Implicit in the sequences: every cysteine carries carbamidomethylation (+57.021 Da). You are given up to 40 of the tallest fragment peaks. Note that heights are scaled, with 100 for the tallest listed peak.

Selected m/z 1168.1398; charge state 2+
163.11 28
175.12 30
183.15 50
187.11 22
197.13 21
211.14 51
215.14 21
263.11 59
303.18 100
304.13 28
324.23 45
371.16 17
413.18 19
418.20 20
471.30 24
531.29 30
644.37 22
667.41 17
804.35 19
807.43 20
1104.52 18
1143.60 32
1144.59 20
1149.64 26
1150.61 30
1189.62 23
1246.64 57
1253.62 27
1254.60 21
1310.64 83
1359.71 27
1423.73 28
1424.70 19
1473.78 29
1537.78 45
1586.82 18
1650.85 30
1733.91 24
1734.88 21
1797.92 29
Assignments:
y1	175.12
internal LP-28	183.15
b2-18	197.13
internal LP	211.14
b2	215.14
y2	303.18
internal LPI	324.23
y3	418.20
y4	531.29
y5	644.37
b6-18	667.41
y6	807.43
y10-64	1189.62
y11-64	1246.64
y10	1253.62
y11	1310.64
y12	1423.73
y13-64	1473.78
y13	1537.78
y14	1650.85
y15	1797.92
Best match: TLPILFLNLGGEM[Oxidation]LYILDQR (confidence 99%)
Elemental formula: C108H175N25O30S | Calculated mass: 2334.2657 Da | Error: -0.3 ppm | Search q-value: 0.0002 | Residues the ladder does not order: T1-L2, P3-L5, G11-L14

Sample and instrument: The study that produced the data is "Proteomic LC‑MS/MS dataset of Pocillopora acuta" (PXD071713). Material from Pocillopora acuta was analysed. Sample conditions: material: whole larvae (pool of 10); time: stage 4 settler. enzyme=trypsin. Fragment spectra were generated by HCD and measured on Q Exactive HF.